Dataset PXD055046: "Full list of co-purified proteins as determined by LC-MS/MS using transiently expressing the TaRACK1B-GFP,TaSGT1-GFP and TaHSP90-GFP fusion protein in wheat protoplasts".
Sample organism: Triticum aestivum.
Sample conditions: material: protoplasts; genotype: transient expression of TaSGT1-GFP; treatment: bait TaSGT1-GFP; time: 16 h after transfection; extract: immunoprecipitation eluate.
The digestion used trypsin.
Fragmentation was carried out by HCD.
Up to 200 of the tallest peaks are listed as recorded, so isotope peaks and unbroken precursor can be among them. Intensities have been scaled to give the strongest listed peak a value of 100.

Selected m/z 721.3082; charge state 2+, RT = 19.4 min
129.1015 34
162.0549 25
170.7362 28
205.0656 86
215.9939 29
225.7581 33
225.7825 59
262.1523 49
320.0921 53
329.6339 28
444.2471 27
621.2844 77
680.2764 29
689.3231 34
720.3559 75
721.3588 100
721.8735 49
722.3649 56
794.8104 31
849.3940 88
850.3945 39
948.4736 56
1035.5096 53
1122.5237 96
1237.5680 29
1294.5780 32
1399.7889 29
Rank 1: M(ox)GDSSVEVTEESR, 0.99
Theoretical neutral mass: 1440.6039 Da
Share of listed intensity explained: 50%
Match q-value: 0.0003
Precursor neutral mass: 1440.602 Da
Residues whose order the peaks leave open: E7-V8, T9-E11, S12-R13
Fragment annotation: 205.0656 (b2); 262.1523 (y2); 320.0921 (b3); 621.2844 (y5); 849.3940 (y7); 850.3945 (y7 isotope); 948.4736 (y8); 1035.5096 (y9); 1122.5237 (y10); 1237.5680 (y11); 1294.5780 (y12)